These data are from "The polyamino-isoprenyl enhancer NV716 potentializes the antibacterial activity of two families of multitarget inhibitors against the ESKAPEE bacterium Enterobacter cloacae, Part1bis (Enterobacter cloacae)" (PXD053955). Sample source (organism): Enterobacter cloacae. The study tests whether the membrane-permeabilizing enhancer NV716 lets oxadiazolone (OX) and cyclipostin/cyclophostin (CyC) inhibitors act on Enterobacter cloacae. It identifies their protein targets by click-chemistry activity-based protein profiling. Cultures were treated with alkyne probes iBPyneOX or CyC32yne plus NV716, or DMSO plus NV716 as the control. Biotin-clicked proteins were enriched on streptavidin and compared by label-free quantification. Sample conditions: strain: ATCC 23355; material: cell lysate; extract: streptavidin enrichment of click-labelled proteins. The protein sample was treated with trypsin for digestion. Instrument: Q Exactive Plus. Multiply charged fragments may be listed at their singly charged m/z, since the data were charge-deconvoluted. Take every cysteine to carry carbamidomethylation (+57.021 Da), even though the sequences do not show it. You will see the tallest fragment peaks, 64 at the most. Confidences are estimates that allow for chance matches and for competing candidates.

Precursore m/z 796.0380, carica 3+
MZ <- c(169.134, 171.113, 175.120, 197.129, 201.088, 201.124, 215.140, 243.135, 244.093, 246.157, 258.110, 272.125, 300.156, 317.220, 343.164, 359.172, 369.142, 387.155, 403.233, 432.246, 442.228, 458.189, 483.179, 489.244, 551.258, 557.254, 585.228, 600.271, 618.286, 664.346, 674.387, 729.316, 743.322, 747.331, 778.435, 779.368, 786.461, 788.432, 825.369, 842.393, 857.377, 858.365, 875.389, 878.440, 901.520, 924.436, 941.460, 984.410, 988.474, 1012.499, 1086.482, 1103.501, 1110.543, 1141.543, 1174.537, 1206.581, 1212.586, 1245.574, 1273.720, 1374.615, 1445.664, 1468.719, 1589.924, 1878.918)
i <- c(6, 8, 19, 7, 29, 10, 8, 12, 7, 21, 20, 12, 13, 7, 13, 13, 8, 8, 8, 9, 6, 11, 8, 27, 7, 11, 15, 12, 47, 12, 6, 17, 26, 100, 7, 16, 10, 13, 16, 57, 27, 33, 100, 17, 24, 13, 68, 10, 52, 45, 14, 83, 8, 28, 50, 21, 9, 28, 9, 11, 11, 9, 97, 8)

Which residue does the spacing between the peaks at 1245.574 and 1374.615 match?
The spacing of 129.041 matches glutamate (E), whose residue mass is 129.043.

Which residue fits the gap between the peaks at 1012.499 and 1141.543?
Gap: 129.044 | Match: glutamate (E) | Residue mass: 129.043

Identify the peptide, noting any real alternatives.
1. LEEQNEVVAEAADLQEENEAR	secure

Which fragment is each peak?
171.113: int(VA), 175.120: y1, 201.088: int(AE), 215.140: a2, 243.135: b2, 244.093: int(NE), 246.157: y2, 258.110: int(EQ), 272.125: int(AEA), 300.156: int(VAE), 343.164: int(NEV), 369.142: int(EEQ-18), 387.155: int(EEQ), 442.228: int(NEVV), 489.244: y4, 600.271: y5-18, 618.286: y5, 729.316: y6-18, 743.322: b6, 747.331: y6, 825.369: b7-17, 842.393: b7, 857.377: y7-18, 858.365: y7-17, 875.389: y7, 924.436: b8-17, 941.460: b8, 988.474: y8, 1012.499: b9, 1086.482: y9-17, 1103.501: y9, 1141.543: b10, 1174.537: y10, 1212.586: b11, 1245.574: y11, 1374.615: y12, 1445.664: y13

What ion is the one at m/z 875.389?
The annotation at m/z 875.389 is y7, which stands for the last 7 residues (QEENEAR), charge 1+.